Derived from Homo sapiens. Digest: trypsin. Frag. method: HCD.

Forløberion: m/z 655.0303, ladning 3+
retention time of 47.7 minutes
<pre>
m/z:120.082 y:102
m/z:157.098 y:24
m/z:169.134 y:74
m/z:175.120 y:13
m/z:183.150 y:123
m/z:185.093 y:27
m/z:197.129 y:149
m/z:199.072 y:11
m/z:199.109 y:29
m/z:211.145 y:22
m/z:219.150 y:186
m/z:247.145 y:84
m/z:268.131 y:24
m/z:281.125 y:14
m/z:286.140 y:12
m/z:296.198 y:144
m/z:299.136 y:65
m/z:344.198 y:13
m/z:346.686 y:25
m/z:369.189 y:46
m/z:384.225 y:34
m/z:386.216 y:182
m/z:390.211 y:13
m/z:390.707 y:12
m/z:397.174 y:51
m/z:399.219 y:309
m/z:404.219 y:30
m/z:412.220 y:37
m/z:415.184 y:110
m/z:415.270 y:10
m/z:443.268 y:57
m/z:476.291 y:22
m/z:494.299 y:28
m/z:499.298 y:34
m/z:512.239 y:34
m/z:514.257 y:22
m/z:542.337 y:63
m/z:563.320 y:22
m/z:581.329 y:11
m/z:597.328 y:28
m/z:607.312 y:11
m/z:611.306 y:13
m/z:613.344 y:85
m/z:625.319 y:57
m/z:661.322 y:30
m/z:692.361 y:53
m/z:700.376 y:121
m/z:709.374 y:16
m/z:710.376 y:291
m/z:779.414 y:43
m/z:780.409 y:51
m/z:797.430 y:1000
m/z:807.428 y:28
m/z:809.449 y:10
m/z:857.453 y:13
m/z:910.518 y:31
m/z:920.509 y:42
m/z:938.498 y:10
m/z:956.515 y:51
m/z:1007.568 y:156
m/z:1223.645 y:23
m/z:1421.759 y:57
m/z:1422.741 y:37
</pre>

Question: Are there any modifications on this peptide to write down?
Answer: Yes. What should be reported: deamidation on Q9.

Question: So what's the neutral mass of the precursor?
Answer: By the relation M = (m/z − 1.00728) × 3, M is 1962.069 Da.

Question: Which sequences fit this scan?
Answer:
- FVPVVPTSQ[Deamidated]PIPSNIPNR (confidence 0.99)

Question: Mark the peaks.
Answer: 120.082 imm F, 157.098 internal PS-CO, 169.134 internal VP-CO, 175.120 y1, 183.150 internal PI-CO, 185.093 internal PS, 197.129 internal VP, 199.109 internal PT, 211.145 internal PI, 219.150 a2, 247.145 b2, 268.131 internal PTS-H2O, 281.125 internal PSN-H2O, 286.140 internal PTS, 296.198 internal VPV, 299.136 internal PSN, 344.198 b3, 369.189 y3-NH3, 386.216 y3, 390.211 y7-H2O²⁺, 390.707 y7-NH3²⁺, 399.219 y7²⁺, 412.220 internal IPSN, 415.184 internal PTSQ[Deamidated], 415.270 a4, 443.268 b4, 494.299 internal PVVPT, 499.298 y4, 512.239 internal PTSQ[Deamidated]P, 542.337 b5, 581.329 internal PVVPTS, 613.344 y5, 625.319 internal PTSQ[Deamidated]PI, 700.376 y6, 779.414 y7-H2O, 780.409 y7-NH3, 797.430 y7, 910.518 y8, 938.498 b9-H2O, 956.515 b9, 1007.568 y9, 1223.645 y11

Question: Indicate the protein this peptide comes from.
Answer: E3 ubiquitin-protein ligase RNF166 (RNF166, Q96A37), residues 130 to 147.